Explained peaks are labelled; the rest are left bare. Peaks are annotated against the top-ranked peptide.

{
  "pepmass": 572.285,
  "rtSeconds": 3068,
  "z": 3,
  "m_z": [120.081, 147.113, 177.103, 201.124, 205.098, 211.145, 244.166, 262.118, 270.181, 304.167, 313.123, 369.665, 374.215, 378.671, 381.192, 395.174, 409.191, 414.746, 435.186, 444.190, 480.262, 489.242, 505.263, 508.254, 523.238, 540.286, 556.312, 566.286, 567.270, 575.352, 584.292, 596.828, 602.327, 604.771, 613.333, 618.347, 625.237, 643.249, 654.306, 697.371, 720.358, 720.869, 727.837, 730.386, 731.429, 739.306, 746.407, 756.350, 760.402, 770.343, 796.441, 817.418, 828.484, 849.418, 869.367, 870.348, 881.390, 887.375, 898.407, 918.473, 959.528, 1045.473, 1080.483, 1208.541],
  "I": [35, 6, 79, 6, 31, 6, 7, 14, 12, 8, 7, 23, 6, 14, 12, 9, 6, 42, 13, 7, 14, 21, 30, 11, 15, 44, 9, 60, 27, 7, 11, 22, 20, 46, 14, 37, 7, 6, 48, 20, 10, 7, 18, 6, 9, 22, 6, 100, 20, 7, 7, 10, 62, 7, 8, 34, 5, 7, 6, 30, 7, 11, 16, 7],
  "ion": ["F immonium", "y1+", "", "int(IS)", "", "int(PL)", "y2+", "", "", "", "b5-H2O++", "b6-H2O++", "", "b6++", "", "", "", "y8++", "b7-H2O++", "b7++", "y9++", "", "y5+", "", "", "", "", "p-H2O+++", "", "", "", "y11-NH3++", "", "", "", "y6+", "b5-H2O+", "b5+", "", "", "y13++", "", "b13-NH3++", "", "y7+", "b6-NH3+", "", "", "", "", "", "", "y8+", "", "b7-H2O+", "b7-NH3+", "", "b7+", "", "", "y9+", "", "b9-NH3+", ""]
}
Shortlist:
* QFN(deam)DHLMPLISSSPK (0.98)
Mods: deamidation on N3 | Molecular formula: C76H119N19O24S | Monoisotopic mass: 1713.8396 Da | Intensity explained: 43% | Cleavages seen: 9 of 14 | Protein: Exocyst complex component 5 (EXOC5, O00471) | Residues: 499-513 | Protein's organism: Homo sapiens | Precursor neutral mass: 1713.833 Da | Residues the ladder does not order: Q1-F2, N3-H5

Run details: Taxonomy: Homo sapiens. enzyme=trypsin. Ion dissociation was performed by HCD.